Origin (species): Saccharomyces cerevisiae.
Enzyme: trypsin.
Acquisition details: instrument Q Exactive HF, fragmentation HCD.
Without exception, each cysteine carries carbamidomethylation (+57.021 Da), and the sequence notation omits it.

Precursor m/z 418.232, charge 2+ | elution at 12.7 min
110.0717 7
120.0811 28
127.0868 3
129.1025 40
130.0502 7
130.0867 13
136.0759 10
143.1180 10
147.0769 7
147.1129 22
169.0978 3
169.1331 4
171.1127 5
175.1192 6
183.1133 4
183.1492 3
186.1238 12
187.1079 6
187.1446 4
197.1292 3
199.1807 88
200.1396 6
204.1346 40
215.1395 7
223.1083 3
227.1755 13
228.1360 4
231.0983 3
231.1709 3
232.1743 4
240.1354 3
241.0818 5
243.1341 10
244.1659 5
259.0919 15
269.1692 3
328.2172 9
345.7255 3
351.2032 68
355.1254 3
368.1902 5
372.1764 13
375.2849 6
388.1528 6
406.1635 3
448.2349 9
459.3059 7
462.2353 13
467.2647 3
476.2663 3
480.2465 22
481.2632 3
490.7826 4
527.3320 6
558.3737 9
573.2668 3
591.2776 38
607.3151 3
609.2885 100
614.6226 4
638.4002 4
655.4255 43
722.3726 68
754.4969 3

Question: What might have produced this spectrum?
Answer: IIEEFGK, probability 0.99

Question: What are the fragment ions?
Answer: Imm-F 120.0811; y1-H2O 129.1025; y1-NH3 130.0867; y1 147.1129; y2-H2O 186.1238; y2-NH3 187.1079; a2 199.1807; y2 204.1346; internal IE-CO 215.1395; b2 227.1755; internal EE-CO 231.0983; internal EE-H2O 241.0818; internal IE 243.1341; internal EE 259.0919; y3 351.2032; internal IEE 372.1764; internal EEF-H2O 388.1528; internal EEF 406.1635; y4-H2O 462.2353; y4 480.2465; y5-H2O 591.2776; y5 609.2885; y6 722.3726

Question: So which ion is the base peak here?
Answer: The identity of the m/z 609.2885 peak is y5: the last 5 residues (EEFGK), charge 1+.